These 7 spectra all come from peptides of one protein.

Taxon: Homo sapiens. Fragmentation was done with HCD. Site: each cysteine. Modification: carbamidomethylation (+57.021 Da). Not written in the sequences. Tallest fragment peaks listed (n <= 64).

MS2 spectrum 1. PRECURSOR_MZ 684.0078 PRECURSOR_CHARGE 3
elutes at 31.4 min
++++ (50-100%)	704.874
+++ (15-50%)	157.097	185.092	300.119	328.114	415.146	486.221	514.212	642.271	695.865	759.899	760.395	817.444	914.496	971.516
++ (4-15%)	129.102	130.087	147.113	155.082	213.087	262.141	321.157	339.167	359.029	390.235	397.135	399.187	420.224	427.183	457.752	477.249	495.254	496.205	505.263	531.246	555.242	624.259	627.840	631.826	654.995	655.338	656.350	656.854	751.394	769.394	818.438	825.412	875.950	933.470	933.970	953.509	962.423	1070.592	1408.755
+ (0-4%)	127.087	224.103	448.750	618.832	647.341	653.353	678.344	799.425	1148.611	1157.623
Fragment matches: internal PG-CO (127.087), y1-H2O (129.102), y1-NH3 (130.087), y1 (147.113), internal PG (155.082), a2 (157.097), b2 (185.092), internal PD (213.087), y2 (262.141), b3 (300.119), internal PDD (328.114), internal PGPS (339.167), y3 (390.235), b4-H2O (397.135), b4 (415.146), internal PDDV (427.183), y8-H2O(2+) (448.750), y8(2+) (457.752), a5 (486.221), internal PGPSVG (495.254), b5-H2O (496.205), y4 (505.263), b5 (514.212), internal PDDVQ (555.242), y12-H2O(2+) (618.832), b6-H2O (624.259), y12(2+) (627.840), b6 (642.271), y13-H2O(2+) (647.341), y19(3+) (654.995), y13(2+) (656.350), y13(2+) 13C (656.854), parent-NH3(3+) (678.344), y14-H2O(2+) (695.865), y14(2+) (704.874), y15-H2O(2+) (759.899), y15-NH3(2+) (760.395), y7-H2O (799.425), y7 (817.444), y16(2+) (818.438), y17(2+) (875.950), y8 (914.496), y18(2+) (933.470), y18(2+) 13C (933.970), y9-H2O (953.509), b10-H2O (962.423), y9 (971.516), y10 (1070.592), y11 (1157.623), y14 (1408.755)
First choice: SPDDVQPGPSVGPPSKDKDK
Assignment confidence: very high, 99%

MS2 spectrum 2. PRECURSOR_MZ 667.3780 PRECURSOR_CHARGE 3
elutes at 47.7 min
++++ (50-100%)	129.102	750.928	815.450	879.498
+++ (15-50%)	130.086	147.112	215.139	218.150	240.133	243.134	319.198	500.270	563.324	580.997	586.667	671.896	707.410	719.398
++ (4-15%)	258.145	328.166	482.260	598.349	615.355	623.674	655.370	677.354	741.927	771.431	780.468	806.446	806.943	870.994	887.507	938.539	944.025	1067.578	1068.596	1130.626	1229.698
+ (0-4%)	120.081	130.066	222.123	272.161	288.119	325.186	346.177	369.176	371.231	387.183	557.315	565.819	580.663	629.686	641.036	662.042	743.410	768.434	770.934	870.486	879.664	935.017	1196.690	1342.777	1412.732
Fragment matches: imm. F (120.081), y1-H2O (129.102), y1-NH3 (130.086), y1 (147.112), a2 (215.139), y2 (218.150), internal EK-H2O (240.133), b2 (243.134), internal EK (258.145), internal SAI (272.161), internal ESA (288.119), y3 (319.198), internal PLN (325.186), internal PFT-H2O (328.166), internal PFT (346.177), b3 (371.231), b4-H2O (482.260), b4 (500.270), b10(2+) (557.315), y5 (563.324), y10(2+) (565.819), y16(3+) (586.667), y11(2+) (615.355), y17(3+) (629.686), y12(2+) (671.896), y6 (677.354), y13(2+) (707.410), b13(2+) (719.398), y14-H2O(2+) (741.927), y14(2+) (750.928), b7 (771.431), y15-H2O(2+) (806.446), y15-NH3(2+) (806.943), y15(2+) (815.450), b8 (870.486), y16-NH3(2+) (870.994), y16(2+) (879.498), y8 (887.507), y17-H2O(2+) (935.017), y17(2+) (944.025), y10 (1130.626), y11 (1229.698), y12 (1342.777)
First choice: LEKESAIVSRPLNPFTAK
Assignment confidence: very high, 99%

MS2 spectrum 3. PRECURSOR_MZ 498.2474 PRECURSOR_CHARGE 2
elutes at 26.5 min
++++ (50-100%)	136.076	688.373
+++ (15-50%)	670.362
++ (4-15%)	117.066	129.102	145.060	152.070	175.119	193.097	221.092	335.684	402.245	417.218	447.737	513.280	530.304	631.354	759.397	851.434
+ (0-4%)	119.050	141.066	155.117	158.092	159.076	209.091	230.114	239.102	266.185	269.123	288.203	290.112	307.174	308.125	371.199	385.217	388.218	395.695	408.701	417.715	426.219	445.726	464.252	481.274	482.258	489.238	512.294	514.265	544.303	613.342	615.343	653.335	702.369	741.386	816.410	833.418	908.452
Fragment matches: a2 (117.066), imm. Y (136.076), internal GT-H2O (141.066), b2 (145.060), y1-NH3 (158.092), internal GT (159.076), y1 (175.119), internal GY-CO (193.097), internal GY (221.092), internal TQ (230.114), y2 (288.203), b3-H2O (290.112), y5-H2O(2+) (307.174), b3 (308.125), y6-H2O(2+) (335.684), y3-NH3 (385.217), y3 (402.245), y7-H2O(2+) (417.218), y7(2+) (426.219), y8-H2O(2+) (445.726), parent-H2O(2+) (489.238), y4-H2O (512.294), y4-NH3 (513.280), y4 (530.304), y5-H2O (613.342), y5 (631.354), y6-H2O (670.362), y6 (688.373), y7-H2O (833.418), y7 (851.434), y8 (908.452)
First choice: SGYGTQNIR
Assignment confidence: very high, 99%

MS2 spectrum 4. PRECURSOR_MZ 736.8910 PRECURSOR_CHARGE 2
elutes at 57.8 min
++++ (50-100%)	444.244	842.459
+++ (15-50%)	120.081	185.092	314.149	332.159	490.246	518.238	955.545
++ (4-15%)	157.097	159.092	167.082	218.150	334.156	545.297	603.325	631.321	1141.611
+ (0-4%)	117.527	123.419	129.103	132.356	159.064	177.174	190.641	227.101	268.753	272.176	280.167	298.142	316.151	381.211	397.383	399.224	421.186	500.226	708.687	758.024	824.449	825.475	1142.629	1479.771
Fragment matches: imm. F (120.081), y1-H2O (129.103), a2 (157.097), imm. W (159.092), b2-H2O (167.082), b2 (185.092), y2 (218.150), internal PE (227.101), b3-H2O (314.149), b3 (332.159), internal FW (334.156), internal PSLT (399.224), internal SFW (421.186), y4 (444.244), a4 (490.246), b4-H2O (500.226), b4 (518.238), y5 (545.297), a5 (603.325), b5 (631.321), y8-H2O (824.449), y8 (842.459), y9 (955.545), y10 (1141.611)
First choice: PSFWIPSLTPEAK
Assignment confidence: very high, 99%

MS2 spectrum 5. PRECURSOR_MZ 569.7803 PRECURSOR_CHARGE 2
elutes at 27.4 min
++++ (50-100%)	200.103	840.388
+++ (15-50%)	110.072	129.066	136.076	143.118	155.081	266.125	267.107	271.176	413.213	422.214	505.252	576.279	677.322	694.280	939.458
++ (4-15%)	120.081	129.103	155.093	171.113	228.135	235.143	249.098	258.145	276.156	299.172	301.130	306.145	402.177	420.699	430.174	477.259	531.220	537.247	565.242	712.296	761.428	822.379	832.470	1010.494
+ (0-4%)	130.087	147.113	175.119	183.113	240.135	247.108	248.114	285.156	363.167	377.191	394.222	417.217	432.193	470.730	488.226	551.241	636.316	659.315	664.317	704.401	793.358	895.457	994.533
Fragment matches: imm. H (110.072), b2 (129.066), y1-H2O (129.103), y1-NH3 (130.087), imm. Y (136.076), internal AV-CO (143.118), y1 (147.113), internal AV (171.113), b3 (200.103), internal GAV (228.135), internal HE-H2O (249.098), y2-H2O (258.145), internal HE (267.107), a4 (271.176), y2 (276.156), b4 (299.172), internal YH (301.130), internal TYH (402.177), y3 (413.213), y6(2+) (420.699), internal YHE (430.174), internal TYHE (531.220), internal YTYH (565.242), y4 (576.279), y5-H2O (659.315), y5 (677.322), y6-H2O (822.379), y6 (840.388), y7 (939.458), y8 (1010.494)
First choice: AGAVYTYHEK
Assignment confidence: very high, 99%

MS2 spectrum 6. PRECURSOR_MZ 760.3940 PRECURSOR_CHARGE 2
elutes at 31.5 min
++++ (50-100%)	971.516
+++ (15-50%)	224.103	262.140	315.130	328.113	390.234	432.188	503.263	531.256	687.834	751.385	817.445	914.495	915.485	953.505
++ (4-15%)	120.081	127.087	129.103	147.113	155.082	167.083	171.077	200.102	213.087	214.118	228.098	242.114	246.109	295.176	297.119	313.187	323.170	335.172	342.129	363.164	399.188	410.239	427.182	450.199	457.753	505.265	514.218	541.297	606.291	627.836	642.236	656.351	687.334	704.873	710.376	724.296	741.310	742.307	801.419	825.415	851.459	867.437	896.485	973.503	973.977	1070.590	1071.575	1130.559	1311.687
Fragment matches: internal PG-CO (127.087), y1-H2O (129.103), y1 (147.113), internal PG (155.082), internal GPS-H2O (224.103), internal GPS (242.114), y2 (262.140), internal PSK-H2O (295.176), internal PSK (313.187), a4 (335.172), b4 (363.164), y3 (390.234), internal PPSK (410.239), b5-H2O (432.188), b5 (450.199), y8(2+) (457.753), y4 (505.265), b6-H2O (531.256), b7 (606.291), y12(2+) (627.836), y13(2+) (656.351), b14(2+) (687.334), y14(2+) (704.873), parent-H2O(2+) (751.385), y7 (817.445), y8-H2O (896.485), y8 (914.495), y9-H2O (953.505), y9 (971.516), y10 (1070.590), b12 (1130.559), y13 (1311.687)
First choice: (pyro)-QPGPSVGPPSKDKDK
Assignment confidence: very high, 99%

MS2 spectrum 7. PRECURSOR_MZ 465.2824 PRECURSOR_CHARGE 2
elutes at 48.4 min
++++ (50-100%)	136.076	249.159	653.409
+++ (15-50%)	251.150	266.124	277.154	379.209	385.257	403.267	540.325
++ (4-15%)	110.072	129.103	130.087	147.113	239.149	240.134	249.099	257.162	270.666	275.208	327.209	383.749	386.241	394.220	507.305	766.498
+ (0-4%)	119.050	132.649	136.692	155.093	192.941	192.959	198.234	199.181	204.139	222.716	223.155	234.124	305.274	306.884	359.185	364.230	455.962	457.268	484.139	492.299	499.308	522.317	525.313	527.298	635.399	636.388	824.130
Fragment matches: imm. H (110.072), y1-H2O (129.103), y1-NH3 (130.087), imm. Y (136.076), y1 (147.113), internal LH-CO (223.155), a2 (249.159), internal LH (251.150), internal QK (257.162), internal HQ (266.124), y4(2+) (270.666), y2 (275.208), b2 (277.154), y5(2+) (327.209), internal LHQ (379.209), y6(2+) (383.749), y3-H2O (385.257), y3-NH3 (386.241), internal HQK (394.220), y3 (403.267), internal LHQK (507.305), y4-H2O (522.317), b4 (527.298), y4 (540.325), y5-NH3 (636.388), y5 (653.409), y6 (766.498)
First choice: YILHQKK
Assignment confidence: very high, 99%

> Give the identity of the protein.
Nitric oxide synthase-interacting protein (NOSIP, Q9Y314).

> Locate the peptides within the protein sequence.
AGAVYTYHEK (10-19), SGYGTQNIR (26-34), YILHQKK (73-79), LEKESAIVSRPLNPFTAK (115-132), SPDDVQPGPSVGPPSKDKDK (138-157), QPGPSVGPPSKDKDK (143-157), PSFWIPSLTPEAK (160-172).

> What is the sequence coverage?
26% coverage, from 77 of 301 residues.